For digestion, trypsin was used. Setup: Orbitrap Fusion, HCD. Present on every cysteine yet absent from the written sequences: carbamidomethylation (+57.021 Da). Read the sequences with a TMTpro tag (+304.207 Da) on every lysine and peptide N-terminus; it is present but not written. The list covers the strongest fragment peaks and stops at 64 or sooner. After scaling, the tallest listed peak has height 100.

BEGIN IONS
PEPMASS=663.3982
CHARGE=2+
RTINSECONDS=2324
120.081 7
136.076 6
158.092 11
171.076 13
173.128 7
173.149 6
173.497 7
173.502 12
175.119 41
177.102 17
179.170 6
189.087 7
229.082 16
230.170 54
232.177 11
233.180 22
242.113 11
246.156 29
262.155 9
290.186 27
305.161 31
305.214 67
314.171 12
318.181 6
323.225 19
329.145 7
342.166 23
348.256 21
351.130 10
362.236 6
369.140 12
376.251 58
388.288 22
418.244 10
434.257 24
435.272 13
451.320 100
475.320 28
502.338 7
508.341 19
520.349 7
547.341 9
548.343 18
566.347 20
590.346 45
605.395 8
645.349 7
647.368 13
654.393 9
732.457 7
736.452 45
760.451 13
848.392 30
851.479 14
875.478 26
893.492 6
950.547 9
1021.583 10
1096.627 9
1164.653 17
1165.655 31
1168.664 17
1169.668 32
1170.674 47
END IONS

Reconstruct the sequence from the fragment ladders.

A precursor at m/z 663.3982 with charge 2+ means a neutral mass of 1324.782 Da.

y ions: C-terminus first, starting mass water plus a proton (19.018):
y1 451.320: +432.302 = K(+304.21)
y2 566.347: +115.027 = D
y4 736.452: +170.105 = a gap that may be A + V, or G + L/I (this step gives no order)
y5 851.479: +115.027 = D
y6 950.547: +99.068 = V
Delta mass, final y ion to intact peptide (MH+): 375.24 = A with the terminal +304.21

The b series goes from the N-terminus, and its starting value is a proton (1.007):
b1 376.251: +375.244 = A with the terminal +304.21
b2 475.320: +99.069 = V
b3 590.346: +115.026 = D
b4 647.368: +57.022 = G
b5 760.451: +113.083 = L/I
b6 875.478: +115.027 = D
Between the last b ion and the whole peptide (MH+ - H2O): 432.30 = K(+304.21)

Answer: the peptide is AVDGLDK, with calculated mass 1324.785 Da. The steps do not tell L from I, so the letters chosen there are not shown by the ladders.

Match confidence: 99%
Peak annotations:
305.214  cleaved tag
348.256  a_1
376.251  b_1
451.320  y_1
475.320  b_2
566.347  y_2
590.346  b_3
647.368  b_4
654.393  p-H2O++
732.457  a_5
736.452  y_4
760.451  b_5
851.479  y_5
875.478  b_6
950.547  y_6